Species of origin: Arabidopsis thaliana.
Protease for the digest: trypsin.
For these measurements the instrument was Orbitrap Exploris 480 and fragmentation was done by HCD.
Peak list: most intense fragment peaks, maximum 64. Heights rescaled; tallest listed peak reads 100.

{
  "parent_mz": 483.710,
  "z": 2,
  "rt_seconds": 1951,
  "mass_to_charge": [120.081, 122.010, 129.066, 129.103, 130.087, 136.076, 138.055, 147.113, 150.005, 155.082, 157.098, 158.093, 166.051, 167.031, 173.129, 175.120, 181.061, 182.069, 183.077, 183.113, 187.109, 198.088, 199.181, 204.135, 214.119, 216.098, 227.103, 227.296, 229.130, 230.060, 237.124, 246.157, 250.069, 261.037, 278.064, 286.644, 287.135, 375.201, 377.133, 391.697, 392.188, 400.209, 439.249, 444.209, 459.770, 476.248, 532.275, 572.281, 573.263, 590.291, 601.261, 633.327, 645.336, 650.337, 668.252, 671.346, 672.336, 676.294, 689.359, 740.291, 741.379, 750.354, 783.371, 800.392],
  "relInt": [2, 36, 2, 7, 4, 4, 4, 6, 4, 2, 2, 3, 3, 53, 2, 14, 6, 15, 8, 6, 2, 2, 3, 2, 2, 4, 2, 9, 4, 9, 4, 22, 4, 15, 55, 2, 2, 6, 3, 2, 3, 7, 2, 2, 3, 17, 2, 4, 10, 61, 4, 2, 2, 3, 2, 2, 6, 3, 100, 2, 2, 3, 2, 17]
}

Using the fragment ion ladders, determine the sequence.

The precursor is at m/z 483.710, its charge is 2+, and its neutral mass is 965.405 Da.

From a start of water plus a proton (19.018), the y ions read from the C-terminal end:
y1 175.120: +156.102 = R
y2 246.157: +71.037 = A
y3 375.201: +129.044 = E
y4 476.248: +101.047 = T
y5 590.291: +114.043 = N
y6 689.359: +99.068 = V
What remains between the final y ion and the whole peptide (MH+)? 277.05 = a gap consistent with C(+45.99) + Q

b ions in order from the N-terminus, measured from a proton (1.007):
b2 278.064: +277.057 = a gap consistent with C(+45.99) + Q
b3 377.133: +99.069 = V

These singly charged ions give only part of the sequence: {277.057}VNTEAR.

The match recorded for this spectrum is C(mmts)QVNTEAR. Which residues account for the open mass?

The gap of 277.057 is C(mmts)Q, calculated 277.055.
The whole peptide comes to 965.406 Da, against 965.405 measured.

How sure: very strong
Assignments: 175.120 y1, 246.157 y2, 375.201 y3, 476.248 y4, 590.291 y5, 689.359 y6, 278.064 b2, 377.133 b3, 158.093 y1-NH3, 229.130 y2-NH3, 572.281 y5-H2O, 573.263 y5-NH3, 286.644 y5-H2O++, 287.135 y5-NH3++, 671.346 y6-H2O, 672.336 y6-NH3, 800.392 y7-NH3, 400.209 y7-H2O++, 261.037 b2-NH3, 122.010 a1, 250.069 a2, 198.088 internal NT-H2O, 214.119 internal VN, 216.098 internal NT, 444.209 internal VNTE